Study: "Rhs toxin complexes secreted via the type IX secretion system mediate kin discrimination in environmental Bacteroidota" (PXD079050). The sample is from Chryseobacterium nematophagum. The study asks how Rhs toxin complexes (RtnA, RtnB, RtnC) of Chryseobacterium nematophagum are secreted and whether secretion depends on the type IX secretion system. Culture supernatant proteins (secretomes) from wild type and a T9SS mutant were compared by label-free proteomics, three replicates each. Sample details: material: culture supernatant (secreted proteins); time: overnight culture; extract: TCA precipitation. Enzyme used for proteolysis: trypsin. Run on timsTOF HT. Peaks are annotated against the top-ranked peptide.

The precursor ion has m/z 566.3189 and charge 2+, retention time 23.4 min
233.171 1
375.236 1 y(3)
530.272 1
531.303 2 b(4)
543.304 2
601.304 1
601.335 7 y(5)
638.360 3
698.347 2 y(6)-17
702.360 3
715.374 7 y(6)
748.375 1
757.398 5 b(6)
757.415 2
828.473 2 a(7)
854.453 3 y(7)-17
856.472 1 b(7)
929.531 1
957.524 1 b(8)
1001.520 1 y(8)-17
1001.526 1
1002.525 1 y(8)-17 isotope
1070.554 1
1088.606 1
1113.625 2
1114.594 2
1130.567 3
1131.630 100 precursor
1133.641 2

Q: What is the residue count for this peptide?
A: 9 residues long.

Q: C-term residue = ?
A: The residue is arginine (R).

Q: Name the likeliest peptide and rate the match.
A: LFRNPEVTR (prob. 0.99)

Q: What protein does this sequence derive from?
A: Phosphoribosylformylglycinamidine synthase (D1632_12975, A0A3M7L7D6), residues 483 to 491; the same sequence is also encoded elsewhere (other genes: 1).